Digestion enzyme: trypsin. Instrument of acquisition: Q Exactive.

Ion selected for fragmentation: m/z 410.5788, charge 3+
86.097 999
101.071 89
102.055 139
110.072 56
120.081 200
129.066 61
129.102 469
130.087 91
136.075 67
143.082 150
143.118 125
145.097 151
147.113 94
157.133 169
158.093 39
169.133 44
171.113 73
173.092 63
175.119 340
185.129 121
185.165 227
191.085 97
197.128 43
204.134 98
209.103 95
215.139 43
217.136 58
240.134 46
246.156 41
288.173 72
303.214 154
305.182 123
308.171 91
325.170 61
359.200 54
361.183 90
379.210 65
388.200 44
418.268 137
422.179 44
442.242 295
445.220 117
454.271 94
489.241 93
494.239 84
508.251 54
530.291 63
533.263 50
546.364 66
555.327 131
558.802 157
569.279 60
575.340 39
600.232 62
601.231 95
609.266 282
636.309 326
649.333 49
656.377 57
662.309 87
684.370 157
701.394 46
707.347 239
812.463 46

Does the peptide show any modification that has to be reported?
Negative.

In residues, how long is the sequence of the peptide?
The peptide has 11 residues.

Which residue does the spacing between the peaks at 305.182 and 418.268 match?
The interval measures 113.086 and matches leucine or isoleucine (L/I), residue mass 113.084.

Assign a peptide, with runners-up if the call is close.
1) IRGDLEKLTGK (prob. 99%)

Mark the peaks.
86.10 (Imm-L/I), 102.06 (Imm-E), 129.10 (y1-H2O), 130.09 (y1-NH3), 147.11 (y1), 204.13 (y2), 305.18 (y3), 418.27 (y4), 442.24 (b4), 454.27 (b8-H2O 2+), 546.36 (y5), 555.33 (b5), 656.38 (a6), 684.37 (b6), 812.46 (b7)

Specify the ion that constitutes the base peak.
That's Imm-L/I at m/z 86.097, in other words the immonium ion of leucine or isoleucine.

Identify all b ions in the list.
b4, b5, b6 and b7.

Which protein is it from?
Small ribosomal subunit protein uS3 (rpsC, Q0RRR5), residues 86 to 96.

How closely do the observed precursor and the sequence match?
+0.5 ppm, based on a calculated m/z of 410.5786.